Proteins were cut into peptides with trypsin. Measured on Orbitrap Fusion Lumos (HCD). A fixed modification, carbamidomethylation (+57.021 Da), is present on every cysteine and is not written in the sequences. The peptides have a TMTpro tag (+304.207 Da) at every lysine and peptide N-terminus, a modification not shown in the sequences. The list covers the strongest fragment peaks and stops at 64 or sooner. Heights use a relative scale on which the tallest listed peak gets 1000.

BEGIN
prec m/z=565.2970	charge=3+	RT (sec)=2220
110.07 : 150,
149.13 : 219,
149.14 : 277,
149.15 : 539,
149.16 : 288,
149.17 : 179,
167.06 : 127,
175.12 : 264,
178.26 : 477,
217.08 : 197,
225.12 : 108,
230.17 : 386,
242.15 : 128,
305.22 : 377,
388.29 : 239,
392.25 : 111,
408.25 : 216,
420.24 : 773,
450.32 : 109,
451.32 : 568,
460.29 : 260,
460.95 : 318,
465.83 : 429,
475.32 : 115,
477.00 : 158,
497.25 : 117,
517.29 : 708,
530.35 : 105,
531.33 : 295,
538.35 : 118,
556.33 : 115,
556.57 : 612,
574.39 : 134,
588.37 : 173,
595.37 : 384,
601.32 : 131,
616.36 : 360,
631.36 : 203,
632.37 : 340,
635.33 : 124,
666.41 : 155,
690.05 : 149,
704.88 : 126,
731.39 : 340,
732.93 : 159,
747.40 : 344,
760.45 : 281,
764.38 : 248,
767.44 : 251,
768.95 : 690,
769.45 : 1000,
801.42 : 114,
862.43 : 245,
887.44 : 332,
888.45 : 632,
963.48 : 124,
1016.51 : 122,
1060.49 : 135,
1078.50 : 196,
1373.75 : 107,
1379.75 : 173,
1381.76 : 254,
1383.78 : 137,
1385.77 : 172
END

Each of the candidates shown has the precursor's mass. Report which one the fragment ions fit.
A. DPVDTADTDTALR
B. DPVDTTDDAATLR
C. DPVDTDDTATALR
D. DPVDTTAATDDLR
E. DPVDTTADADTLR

C

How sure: highly likely
Peak assignments: 175.12 = y(1) | 305.22 = whole tag | 392.25 = a(1) | 420.24 = b(1) | 460.29 = y(4) | 517.29 = b(2) | 531.33 = y(5) | 588.37 = a(3) | 616.36 = b(3) | 632.37 = y(6) | 731.39 = b(4) | 747.40 = y(7) | 862.43 = y(8) | 963.48 = y(9) | 1060.49 = y(10)-H2O | 1078.50 = y(10)